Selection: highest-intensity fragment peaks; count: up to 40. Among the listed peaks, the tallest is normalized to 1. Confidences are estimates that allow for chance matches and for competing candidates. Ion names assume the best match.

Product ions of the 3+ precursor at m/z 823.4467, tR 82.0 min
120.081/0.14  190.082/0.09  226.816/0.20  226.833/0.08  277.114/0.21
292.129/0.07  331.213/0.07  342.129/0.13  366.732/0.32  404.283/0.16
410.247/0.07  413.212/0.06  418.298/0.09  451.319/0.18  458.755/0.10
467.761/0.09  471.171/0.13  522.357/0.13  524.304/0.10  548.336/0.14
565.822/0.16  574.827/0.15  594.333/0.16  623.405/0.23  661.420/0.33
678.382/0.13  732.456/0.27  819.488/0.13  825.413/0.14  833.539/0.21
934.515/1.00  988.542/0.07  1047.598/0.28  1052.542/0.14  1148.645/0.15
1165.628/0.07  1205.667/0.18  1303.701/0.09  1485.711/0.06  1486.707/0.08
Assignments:
| m/z | ion |
|---|---|
| 451.32 | y1 +K(tmtpro) |
| 522.36 | y2 +A |
| 623.41 | y3 +T |
| 833.54 | y5 +PI |
| 1303.70 | y9 |
| 418.30 | b1 +(tmtpro)-I |
| 678.38 | b3 +ME |
| 825.41 | b4 +M(ox) |
| 1052.54 | b6 +LN |
| 1165.63 | b7 +I |
| 988.54 | b6-CH4SO |
| 342.13 | internal PED |
| 471.17 | internal PEDE |
Possible sequences:
1. (tmtpro)-IMEM(ox)LNIPEDEPITAK(tmtpro), probability 0.98
Calculated mass: 2467.3199 Da
Error: -0.7 ppm
Bond coverage: 9 of 15
Taxon: Bdellovibrio bacteriovorus
Precursor neutral mass: 2467.318 Da
Order taken from the database: M2-E3, L5-N6, P8-E11, P12-I13

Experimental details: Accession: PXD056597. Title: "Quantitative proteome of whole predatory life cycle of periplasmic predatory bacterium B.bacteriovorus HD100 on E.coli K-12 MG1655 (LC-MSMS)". This one is from Bdellovibrio bacteriovorus HD100. Experimental condition: strain: HD100 and K-12 MG1655; material: cell pellet; genotype: wild type; medium: Ca/HEPES buffer. Proteins were cut into peptides with trypsin. Instrument used: Orbitrap Fusion Lumos.